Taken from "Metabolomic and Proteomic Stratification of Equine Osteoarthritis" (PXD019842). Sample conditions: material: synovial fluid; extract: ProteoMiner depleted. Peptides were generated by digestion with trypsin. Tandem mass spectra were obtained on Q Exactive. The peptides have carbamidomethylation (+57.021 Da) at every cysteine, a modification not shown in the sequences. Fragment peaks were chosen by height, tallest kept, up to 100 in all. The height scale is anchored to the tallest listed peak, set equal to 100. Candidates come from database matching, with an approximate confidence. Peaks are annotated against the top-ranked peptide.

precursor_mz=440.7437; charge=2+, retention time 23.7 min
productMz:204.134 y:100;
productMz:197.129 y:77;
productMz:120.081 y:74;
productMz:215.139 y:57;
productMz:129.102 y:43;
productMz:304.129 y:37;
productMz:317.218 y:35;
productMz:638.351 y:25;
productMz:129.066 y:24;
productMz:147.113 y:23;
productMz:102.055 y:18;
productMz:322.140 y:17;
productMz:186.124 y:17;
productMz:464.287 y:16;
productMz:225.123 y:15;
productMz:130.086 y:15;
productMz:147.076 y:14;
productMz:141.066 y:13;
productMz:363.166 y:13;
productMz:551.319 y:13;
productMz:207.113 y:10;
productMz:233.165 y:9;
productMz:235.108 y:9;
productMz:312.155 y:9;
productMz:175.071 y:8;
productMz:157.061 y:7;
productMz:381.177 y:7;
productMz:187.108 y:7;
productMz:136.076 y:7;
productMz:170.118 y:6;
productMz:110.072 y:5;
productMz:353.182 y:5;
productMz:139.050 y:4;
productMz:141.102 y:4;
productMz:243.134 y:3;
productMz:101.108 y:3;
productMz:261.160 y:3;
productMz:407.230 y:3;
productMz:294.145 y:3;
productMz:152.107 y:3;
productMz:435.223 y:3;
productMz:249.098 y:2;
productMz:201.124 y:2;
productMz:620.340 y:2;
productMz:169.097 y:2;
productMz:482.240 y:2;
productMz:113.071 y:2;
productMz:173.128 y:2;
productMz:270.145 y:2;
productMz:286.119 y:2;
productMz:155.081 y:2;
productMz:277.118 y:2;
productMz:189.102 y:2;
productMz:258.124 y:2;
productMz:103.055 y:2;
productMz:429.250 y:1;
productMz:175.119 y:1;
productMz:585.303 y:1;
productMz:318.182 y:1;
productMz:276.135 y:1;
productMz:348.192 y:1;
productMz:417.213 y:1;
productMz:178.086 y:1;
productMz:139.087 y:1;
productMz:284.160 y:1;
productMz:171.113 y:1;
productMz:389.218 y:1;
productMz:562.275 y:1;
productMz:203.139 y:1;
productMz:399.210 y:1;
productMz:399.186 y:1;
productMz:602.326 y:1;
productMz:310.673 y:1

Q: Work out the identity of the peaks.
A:
147.113 → y1
204.134 → y2
317.218 → y3
464.287 → y4
551.319 → y5
638.351 → y6
243.134 → b2
129.102 → y1-H2O
130.086 → y1-NH3
186.124 → y2-H2O
187.108 → y2-NH3
620.340 → y6-H2O
310.673 → y6-H2O++
225.123 → b2-H2O
312.155 → b3-H2O
399.186 → b4-H2O
102.055 → a1
215.139 → a2
147.076 → int(SS-CO)
157.061 → int(SS-H2O)
171.113 → int(IG)
173.128 → int(LS-CO)
175.071 → int(SS)
201.124 → int(LS)
207.113 → int(SF-CO)
233.165 → int(FI-CO)
235.108 → int(SF)
261.160 → int(FI)
304.129 → int(SSF-H2O)
318.182 → int(FIG)
322.140 → int(SSF)
348.192 → int(SFI)
435.223 → int(LSSF)
101.108 → imm K
120.081 → imm F

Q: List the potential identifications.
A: ELSSFIGK
Match confidence: 0.99

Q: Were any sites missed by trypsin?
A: There are none.

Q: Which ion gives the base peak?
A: m/z 204.134 represents y2, namely the last 2 residues (GK), charge 1+.

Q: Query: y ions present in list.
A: y1, y2, y3, y4, y5 and y6.

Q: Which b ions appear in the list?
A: b2.